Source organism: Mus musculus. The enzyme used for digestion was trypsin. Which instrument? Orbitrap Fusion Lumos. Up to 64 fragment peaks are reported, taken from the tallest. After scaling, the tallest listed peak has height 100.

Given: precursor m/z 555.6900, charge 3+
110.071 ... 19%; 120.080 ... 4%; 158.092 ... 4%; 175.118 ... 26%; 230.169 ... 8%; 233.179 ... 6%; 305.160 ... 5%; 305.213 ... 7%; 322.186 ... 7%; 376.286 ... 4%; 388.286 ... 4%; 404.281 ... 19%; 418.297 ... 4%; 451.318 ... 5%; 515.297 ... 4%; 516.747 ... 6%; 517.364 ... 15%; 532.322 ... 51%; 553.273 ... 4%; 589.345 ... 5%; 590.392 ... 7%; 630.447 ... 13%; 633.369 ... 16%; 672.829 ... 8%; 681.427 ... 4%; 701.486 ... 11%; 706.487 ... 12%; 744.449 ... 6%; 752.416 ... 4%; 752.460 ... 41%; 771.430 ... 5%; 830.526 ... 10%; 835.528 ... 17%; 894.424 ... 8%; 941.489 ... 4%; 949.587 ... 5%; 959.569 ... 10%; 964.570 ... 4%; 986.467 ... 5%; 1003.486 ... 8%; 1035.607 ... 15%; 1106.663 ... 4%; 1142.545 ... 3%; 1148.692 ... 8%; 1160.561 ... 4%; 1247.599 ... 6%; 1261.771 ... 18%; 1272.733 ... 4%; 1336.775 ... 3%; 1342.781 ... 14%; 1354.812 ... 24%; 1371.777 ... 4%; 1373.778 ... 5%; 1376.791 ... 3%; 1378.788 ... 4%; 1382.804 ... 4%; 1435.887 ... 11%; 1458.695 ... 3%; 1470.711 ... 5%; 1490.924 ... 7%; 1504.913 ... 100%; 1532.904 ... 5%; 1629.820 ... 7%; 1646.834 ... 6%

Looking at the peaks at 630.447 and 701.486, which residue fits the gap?
That is a gap of 71.039, so it matches alanine (A) (residue mass 71.037).

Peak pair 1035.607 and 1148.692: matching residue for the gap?
The residue matching the gap of 113.085 is leucine or isoleucine (L/I), residue mass 113.084.

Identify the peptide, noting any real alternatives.
(tmtpro)-VLIAEEVK(tmtpro)R, 0.99

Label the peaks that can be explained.
158.092 -> y1-NH3, 175.118 -> y1, 305.213 -> cleaved tag, 376.286 -> a1, 404.281 -> b1, 517.364 -> b2, 590.392 -> y2-NH3, 630.447 -> b3, 701.486 -> b4, 706.487 -> y3, 830.526 -> b5, 835.528 -> y4, 959.569 -> b6, 964.570 -> y5, 1035.607 -> y6, 1148.692 -> y7, 1261.771 -> y8, 1490.924 -> b8

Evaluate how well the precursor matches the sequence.
The mass error is 0.0 ppm, as the calculated m/z is 555.6900.

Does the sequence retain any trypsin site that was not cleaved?
Cleavage was missed after K8, for a total of 1.

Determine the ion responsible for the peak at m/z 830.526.
mz=830.526; ion=b5; description=the first 5 residues (VLIAE), charge 1+